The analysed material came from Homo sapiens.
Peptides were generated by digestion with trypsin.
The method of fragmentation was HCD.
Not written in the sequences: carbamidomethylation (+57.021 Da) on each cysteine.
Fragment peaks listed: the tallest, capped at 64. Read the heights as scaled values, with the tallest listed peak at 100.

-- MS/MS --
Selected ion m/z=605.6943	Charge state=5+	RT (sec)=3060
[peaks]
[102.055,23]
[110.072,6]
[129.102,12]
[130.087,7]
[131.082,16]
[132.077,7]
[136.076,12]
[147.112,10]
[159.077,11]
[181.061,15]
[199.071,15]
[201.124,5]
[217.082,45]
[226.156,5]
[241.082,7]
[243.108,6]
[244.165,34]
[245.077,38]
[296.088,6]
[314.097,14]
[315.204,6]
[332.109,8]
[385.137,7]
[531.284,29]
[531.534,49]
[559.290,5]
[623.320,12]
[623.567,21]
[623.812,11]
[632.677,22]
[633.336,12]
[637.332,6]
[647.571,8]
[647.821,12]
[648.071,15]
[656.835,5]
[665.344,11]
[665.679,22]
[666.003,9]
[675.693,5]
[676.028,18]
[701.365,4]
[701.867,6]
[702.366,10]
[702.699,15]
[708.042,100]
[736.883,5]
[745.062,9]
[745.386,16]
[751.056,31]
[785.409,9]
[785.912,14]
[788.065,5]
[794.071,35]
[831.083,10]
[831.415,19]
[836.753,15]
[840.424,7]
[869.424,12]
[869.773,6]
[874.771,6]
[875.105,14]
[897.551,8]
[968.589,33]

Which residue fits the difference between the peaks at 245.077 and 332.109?
Observed 87.032, residue mass 87.032, matched to serine (S).

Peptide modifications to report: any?
Negative.

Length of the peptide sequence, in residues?
26 residues.

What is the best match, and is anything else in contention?
DESANQEEPEARVPAQSESVRRPWEK
Probability correct: 0.99

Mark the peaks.
  147.112 y1
  559.290 y4
  637.332 y10 2+
  701.365 y11 2+
  736.883 y12 2+
  785.409 y13 2+
  632.677 y16 3+
  675.693 y17 3+
  708.042 y18 3+
  751.056 y19 3+
  794.071 y20 3+
  836.753 y21 3+
  874.771 y22 3+
  245.077 b2
  332.109 b3
  129.102 y1-H2O
  130.087 y1-NH3
  314.097 b3-H2O
  385.137 b4-H2O
  217.082 a2
  102.055 imm. E
  701.867 y11 2+ isotope
  702.366 y11 2+ 2nd isotope
  785.912 y13 2+ isotope
  875.105 y22 3+ isotope

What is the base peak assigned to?
m/z 708.042 represents y18 3+, namely the last 18 residues (PEARVPAQSESVRRPWEK), charge 3+.